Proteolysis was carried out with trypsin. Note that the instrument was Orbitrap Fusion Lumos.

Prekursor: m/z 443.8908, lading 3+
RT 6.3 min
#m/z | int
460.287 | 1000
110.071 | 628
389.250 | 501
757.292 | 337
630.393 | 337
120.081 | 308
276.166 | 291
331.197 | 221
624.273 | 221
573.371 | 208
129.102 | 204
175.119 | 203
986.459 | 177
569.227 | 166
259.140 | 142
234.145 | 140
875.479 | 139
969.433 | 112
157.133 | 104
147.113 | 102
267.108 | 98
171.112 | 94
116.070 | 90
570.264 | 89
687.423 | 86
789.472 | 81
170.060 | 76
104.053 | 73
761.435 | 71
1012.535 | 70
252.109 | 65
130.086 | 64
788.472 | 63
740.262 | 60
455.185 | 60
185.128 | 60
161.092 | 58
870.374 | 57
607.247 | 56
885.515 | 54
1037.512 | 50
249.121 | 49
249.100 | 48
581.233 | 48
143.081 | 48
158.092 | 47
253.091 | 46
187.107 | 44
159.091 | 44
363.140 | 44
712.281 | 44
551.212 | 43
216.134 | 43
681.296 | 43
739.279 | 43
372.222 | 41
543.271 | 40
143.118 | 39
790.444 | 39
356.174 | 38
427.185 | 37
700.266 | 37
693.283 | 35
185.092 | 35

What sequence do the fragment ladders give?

Since the precursor at m/z 443.8908 has charge 3+, its neutral mass is 1328.651 Da.

From the C-terminus, the y series, with water plus one proton (19.018) as its origin:
y1 175.119: +156.101 = R
y2 276.166: +101.047 = T
y3 389.250: +113.084 = L/I
y4 460.287: +71.037 = A
y5 573.371: +113.084 = L/I
y6 630.393: +57.022 = G
y7 761.435: +131.042 = M
y8 875.479: +114.044 = N
y9 1012.535: +137.056 = H
From the final y ion to the full peptide (MH+): 317.12 = a mass that would fit M + W

From a start of one proton (1.007), the b ions read from the N-terminal end:
b ion 455.185: +454.178 = an open gap
b ion 569.227: +114.042 = N
b ion 700.266: +131.039 = M
b ion 757.292: +57.026 = G
b ion 870.374: +113.082 = L/I

Result: <gap 317.12>HNMGLALTR, incomplete where a mass is shown. L = Leu or Ile.

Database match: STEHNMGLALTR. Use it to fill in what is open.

STE accounts for the 317.12 gap (calc. 317.122).
Peptide mass: 1328.651 Da (calculated).

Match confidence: very high
Fragment assignments:
| m/z | ion |
|---|---|
| 175.12 | y1 |
| 276.17 | y2 |
| 389.25 | y3 |
| 460.29 | y4 |
| 573.37 | y5 |
| 630.39 | y6 |
| 761.44 | y7 |
| 875.48 | y8 |
| 1012.54 | y9 |
| 455.19 | b4 |
| 569.23 | b5 |
| 700.27 | b6 |
| 757.29 | b7 |
| 870.37 | b8 |
| 158.09 | y1-NH3 |
| 259.14 | y2-NH3 |
| 372.22 | y3-NH3 |
| 739.28 | b7-H2O |
| 740.26 | b7-NH3 |
| 161.09 | a2 |
| 143.12 | int. GL-CO |
| 157.13 | int. LA-CO |
| 171.11 | int. GL |
| 185.13 | int. LA |
| 249.10 | int. EH-H2O |
| 252.11 | int. HN |
| 267.11 | int. EH |
| 104.05 | Imm-M |
| 110.07 | Imm-H |